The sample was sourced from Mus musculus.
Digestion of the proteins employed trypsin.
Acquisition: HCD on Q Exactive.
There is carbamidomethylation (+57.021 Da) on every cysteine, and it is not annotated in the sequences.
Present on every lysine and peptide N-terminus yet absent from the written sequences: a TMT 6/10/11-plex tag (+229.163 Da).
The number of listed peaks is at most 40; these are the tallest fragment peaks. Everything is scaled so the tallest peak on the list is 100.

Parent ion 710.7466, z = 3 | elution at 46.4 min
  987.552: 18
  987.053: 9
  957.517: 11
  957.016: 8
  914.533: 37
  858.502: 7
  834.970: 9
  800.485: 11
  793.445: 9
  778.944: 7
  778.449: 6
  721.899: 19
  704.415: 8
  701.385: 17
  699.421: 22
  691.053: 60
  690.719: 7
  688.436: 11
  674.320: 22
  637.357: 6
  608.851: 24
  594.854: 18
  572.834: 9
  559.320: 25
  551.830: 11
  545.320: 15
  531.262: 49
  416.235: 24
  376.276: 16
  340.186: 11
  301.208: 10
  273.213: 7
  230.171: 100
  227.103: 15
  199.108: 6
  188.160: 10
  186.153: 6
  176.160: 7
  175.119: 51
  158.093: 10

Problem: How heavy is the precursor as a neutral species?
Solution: Mass (neutral) 2129.218 Da, computed as (m/z − 1.00728) × 3.

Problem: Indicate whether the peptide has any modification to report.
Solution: No reportable modification.

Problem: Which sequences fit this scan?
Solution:
* ADDQTKVPEIISSIR (prob. 99%)

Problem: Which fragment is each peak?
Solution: 175.119 y1, 688.436 y6, 914.533 y8, 800.485 y12(2+), 301.208 b1, 416.235 b2, 531.262 b3, 559.320 b6(2+), 608.851 b7(2+), 721.899 b9(2+), 778.449 b10(2+), 158.093 y1-NH3, 273.213 a1, 199.108 int PE-CO, 227.103 int PE, 340.186 int PEI, 230.171 cleaved tag, 778.944 b10(2+) isotope

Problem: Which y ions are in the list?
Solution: y1, y6, y8 and y12.

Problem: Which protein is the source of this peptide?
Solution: TBC1 domain family member 1 (Tbc1d1, Q60949), residues 134 to 148.